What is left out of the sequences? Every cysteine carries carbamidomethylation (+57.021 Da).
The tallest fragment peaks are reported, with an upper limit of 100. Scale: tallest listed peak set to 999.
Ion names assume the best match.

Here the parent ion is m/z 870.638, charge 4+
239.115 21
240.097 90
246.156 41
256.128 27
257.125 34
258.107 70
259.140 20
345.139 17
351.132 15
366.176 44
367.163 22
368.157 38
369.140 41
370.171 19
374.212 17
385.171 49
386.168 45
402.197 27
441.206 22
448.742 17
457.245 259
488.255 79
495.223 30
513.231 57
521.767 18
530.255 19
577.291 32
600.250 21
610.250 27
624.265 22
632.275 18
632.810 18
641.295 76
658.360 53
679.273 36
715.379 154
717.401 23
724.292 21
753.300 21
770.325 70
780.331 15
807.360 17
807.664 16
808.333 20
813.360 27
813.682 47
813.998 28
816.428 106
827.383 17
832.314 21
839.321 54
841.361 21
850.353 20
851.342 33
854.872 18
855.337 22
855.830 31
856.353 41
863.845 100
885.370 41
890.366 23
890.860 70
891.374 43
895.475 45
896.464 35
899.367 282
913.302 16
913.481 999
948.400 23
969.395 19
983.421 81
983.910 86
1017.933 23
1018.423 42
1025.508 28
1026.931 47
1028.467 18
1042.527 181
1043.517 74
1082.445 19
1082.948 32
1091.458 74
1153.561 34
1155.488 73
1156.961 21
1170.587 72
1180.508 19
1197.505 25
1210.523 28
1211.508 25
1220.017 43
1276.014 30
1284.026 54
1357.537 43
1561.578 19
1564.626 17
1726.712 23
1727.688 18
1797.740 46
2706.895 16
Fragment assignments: 246.16 = y(2) +AR, 374.21 = y(3) +Q, 488.26 = y(4) +N, 658.36 = y(6) +GI, 715.38 = y(7) +G, 816.43 = y(8) +T, 913.48 = y(9) +P, 457.25 = y(9)^2, 1042.53 = y(10) +E, 521.77 = y(10)^2, 1170.59 = y(11) +Q, 366.18 = b(3) +VHE, 495.22 = b(4) +E, 610.25 = b(5) +D, 724.29 = b(6) +N, 839.32 = b(7) +D, 1197.51 = b(10) +KTE, 1357.54 = b(11) +C, 679.27 = b(11)^2, 1726.71 = b(15), 863.85 = b(15)^2, 1797.74 = b(16) +A, 899.37 = b(16)^2, 632.28 = b(17)^3 +P, 983.42 = b(18)^2 +A, 1026.93 = b(19)^2 +S, 1091.46 = b(20)^2 +E, 1155.49 = b(21)^2 +Q, 1284.03 = b(23)^2 +QE, 856.35 = b(23)^3, 895.48 = y(9)-H2O, 896.46 = y(9)-NH3, 1025.51 = y(10)-NH3, 1153.56 = y(11)-NH3, 577.29 = y(11)-NH3^2, 855.34 = b(15)-NH3^2, 890.37 = b(16)-H2O^2, 890.86 = b(16)-NH3^2, 1017.93 = b(19)-H2O^2, 1018.42 = b(19)-NH3^2, 1082.45 = b(20)-H2O^2, 1082.95 = b(20)-NH3^2, 1210.52 = b(22)-H2O^2, 240.10 = int. EQ-H2O, 256.13 = int. PAS, 257.13 = int. QQ, 258.11 = int. EQ, 345.14 = int. SEQ, 368.16 = int. EQQ-H2O, 370.17 = int. PSGQ, 385.17 = int. PASE, 386.17 = int. EQQ, 441.21 = int. PSGQA, 513.23 = int. PASEQ
Possible sequences:
1. VHEEDNDKTECPSGQAPASEQQEPTGGINQAR (prob. 99%)
Molecular formula: C139H219N45O58S | Theoretical neutral mass: 3478.5291 Da | Intensity explained: 76% | Backbone bonds with an ion: 22 of 31 | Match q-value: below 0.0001 | Precursor neutral mass: 3478.523 Da

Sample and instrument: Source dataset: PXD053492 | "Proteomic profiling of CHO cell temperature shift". Sample origin: Cricetulus griseus. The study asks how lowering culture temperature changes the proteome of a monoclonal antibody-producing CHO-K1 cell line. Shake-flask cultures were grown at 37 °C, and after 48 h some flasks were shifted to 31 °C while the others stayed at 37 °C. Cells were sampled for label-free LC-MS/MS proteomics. The sample: strain: CHO-K1 (monoclonal antibody producing); material: cells; medium: SFM-II; treatment: temperature shift to 31 °C. Enzymatic digestion was performed using trypsin. How were the spectra acquired? On Orbitrap Eclipse, using HCD.